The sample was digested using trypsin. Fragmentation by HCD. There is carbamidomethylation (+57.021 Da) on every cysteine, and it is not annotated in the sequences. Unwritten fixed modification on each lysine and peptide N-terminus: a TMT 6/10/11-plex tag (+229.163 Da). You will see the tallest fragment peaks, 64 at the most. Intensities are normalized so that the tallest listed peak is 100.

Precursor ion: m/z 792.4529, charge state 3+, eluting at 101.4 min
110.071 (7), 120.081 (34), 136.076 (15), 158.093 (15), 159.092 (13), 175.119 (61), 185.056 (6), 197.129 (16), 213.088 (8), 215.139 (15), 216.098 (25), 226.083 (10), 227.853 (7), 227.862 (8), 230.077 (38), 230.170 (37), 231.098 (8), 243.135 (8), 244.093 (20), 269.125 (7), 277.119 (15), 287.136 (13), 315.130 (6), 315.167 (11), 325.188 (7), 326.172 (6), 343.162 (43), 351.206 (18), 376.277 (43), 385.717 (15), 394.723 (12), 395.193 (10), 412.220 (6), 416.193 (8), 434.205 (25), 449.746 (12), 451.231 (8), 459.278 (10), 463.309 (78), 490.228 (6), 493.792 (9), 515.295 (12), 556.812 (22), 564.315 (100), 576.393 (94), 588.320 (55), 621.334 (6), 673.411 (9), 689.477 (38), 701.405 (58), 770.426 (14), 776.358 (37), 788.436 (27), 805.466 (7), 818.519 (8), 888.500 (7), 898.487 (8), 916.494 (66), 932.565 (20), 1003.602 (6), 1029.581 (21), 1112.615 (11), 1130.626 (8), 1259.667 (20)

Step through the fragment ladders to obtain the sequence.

A neutral mass of 2374.337 Da follows from the precursor at m/z 792.4529 with charge 3+.

y series from the C-terminal end, starting value H2O + H+ (19.018):
y1 376.277: +357.259 = K(+229.16)
y2 463.309: +87.032 = S
y3 576.393: +113.084 = L/I
y4 689.477: +113.084 = L/I
y5 818.519: +129.042 = E
y6 932.565: +114.046 = N
y7 1003.602: +71.037 = A
From the end of the y ladder to the whole peptide (MH+): 1371.74 = an open gap

b series, N-terminal end first, starting from the mass of a proton (1.007):
b2 459.278: +458.271 = a gap consistent with Q + T, after taking off the terminal +229.16
b3 588.320: +129.042 = E
b4 701.405: +113.085 = L/I
b5 788.436: +87.031 = S
b6 916.494: +128.058 = Q
b7 1029.581: +113.087 = L/I
b8 1130.626: +101.045 = T
b9 1259.667: +129.041 = E

From b 1259.667, y 1003.602 and the neutral mass: 113.08 = L/I

That gives [gap 458.271]ELSQLTELANELLSK; these steps do not settle the rest. I and L are not distinguished.

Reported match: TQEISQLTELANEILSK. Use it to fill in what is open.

(tmt)-TQ weighs 458.269, for the gap of 458.271.
The whole peptide comes to 2374.336 Da, against 2374.337 measured.

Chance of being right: 0.99
Peak annotations: y1 376.277 | y2 463.309 | y3 576.393 | y4 689.477 | y5 818.519 | y6 932.565 | y7 1003.602 | b2 459.278 | b3 588.320 | b4 701.405 | b5 788.436 | b6 916.494 | b7 1029.581 | b8 1130.626 | b9 1259.667 | y7-NH3(2+) 493.792 | b5-H2O 770.426 | b6-H2O 898.487 | b8-H2O 1112.615 | a4 673.411 | a6 888.500 | LT-H2O internal 197.129 | TE-H2O internal 213.088 | LT internal 215.139 | SQ internal 216.098 | NE-H2O internal 226.083 | TE internal 231.098 | EI internal 243.135 | NE internal 244.093 | ANE internal 315.130 | tag ion 230.170